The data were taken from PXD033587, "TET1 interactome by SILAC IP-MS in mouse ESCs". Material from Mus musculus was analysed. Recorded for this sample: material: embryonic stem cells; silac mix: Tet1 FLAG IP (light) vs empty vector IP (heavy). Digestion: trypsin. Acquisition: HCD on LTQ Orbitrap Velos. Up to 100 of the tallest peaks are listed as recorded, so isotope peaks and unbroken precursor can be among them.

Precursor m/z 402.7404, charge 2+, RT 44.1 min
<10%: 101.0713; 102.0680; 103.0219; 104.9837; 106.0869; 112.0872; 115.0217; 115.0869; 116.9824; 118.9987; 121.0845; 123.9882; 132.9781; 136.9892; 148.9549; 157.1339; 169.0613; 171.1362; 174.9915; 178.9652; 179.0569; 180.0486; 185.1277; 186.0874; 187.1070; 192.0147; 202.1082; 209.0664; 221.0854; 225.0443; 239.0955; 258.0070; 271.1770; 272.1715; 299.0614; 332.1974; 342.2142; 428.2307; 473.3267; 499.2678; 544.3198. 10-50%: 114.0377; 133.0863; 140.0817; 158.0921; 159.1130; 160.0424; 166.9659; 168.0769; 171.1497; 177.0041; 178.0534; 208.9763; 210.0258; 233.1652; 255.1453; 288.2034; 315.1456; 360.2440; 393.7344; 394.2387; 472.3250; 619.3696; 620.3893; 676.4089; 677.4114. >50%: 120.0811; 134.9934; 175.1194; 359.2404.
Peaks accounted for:
| m/z | ion |
|---|---|
| 175.1194 | y1 |
| 288.2034 | y2 |
| 359.2404 | y3 |
| 472.3250 | y4 |
| 676.4089 | y6 |
| 186.0874 | b2 |
| 271.1770 | y2-NH3 |
| 342.2142 | y3-NH3 |
| 168.0769 | b2-H2O |
| 169.0613 | b2-NH3 |
| 315.1456 | b3-H2O |
| 428.2307 | b4-H2O |
| 499.2678 | b5-H2O |
| 101.0713 | a1 |
| 158.0921 | a2 |
| 393.7344 | precursor-H2O++ |
| 157.1339 | int(IA-CO) |
| 185.1277 | int(IA) |
| 332.1974 | int(FIA) |
| 112.0872 | immonium R-NH3 |
| 120.0811 | immonium F |
| 121.0845 | immonium F isotope |
| 360.2440 | y3 isotope |
| 394.2387 | precursor-H2O++ isotope |
| 473.3267 | y4 isotope |
| 677.4114 | y6 isotope |
Best candidate: QGFIALR
Match confidence: 99%
Modifications: none
Formula: C37H61N11O9
Monoisotopic mass: 803.4654 Da
Precursor error: +1.1 ppm
Cleavages seen: 6 of 6
Observed mass: 803.466 Da
Residues the ladder does not order: none